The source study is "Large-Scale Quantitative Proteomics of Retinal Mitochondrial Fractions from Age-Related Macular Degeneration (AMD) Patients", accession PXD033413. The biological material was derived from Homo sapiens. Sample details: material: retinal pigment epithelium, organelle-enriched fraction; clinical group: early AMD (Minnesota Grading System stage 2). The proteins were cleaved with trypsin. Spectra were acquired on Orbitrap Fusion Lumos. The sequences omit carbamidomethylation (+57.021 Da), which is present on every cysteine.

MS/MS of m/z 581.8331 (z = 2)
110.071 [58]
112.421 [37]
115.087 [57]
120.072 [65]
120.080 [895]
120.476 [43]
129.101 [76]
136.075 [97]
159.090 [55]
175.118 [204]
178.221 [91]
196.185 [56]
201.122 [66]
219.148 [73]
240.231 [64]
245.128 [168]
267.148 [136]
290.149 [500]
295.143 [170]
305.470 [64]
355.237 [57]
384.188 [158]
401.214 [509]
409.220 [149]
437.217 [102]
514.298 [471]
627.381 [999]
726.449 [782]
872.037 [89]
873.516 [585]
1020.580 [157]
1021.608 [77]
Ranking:
1) AAFFVLLPER | near certain, 99%
Explained intensity: 83%; Bond coverage: 7 of 9; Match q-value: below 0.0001; From protein: Bcl-2-related ovarian killer protein (BOK, Q9UMX3); Location: 203-212; Order taken from the database: P8-E9
Explained peaks: y1 (175.118) | y3 (401.214) | y4 (514.298) | y5 (627.381) | y6 (726.449) | y7 (873.516) | y8 (1020.580) | b3 (290.149) | b4 (437.217) | y3-17 (384.188) | a2 (115.087) | a4 (409.220) | internal FF-28 (267.148) | internal FF (295.143) | Imm-F (120.080)